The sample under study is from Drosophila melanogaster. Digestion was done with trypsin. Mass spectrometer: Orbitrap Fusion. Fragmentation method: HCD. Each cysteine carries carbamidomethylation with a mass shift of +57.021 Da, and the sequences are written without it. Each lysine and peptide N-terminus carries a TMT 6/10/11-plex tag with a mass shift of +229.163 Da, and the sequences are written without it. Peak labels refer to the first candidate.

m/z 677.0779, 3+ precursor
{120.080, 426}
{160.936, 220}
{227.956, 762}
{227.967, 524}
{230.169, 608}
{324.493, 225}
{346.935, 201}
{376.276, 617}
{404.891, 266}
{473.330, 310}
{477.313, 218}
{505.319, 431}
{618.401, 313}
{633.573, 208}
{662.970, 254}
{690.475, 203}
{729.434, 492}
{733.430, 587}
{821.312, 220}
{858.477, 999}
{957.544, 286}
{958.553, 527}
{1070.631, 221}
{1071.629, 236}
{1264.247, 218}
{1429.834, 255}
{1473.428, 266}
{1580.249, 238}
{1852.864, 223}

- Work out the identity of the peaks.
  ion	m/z
y1 +K	376.28
y2 +E	505.32
y3 +L	618.40
y4 +D	733.43
b5	729.43
b6 +E	858.48
b7 +V	957.54
b8 +L	1070.63
a3	473.33
tag ion	230.17
b8 M+1	1071.63

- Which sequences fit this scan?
  LASEVEVLIIDLEK [0.99]

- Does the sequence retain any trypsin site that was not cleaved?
  No, none.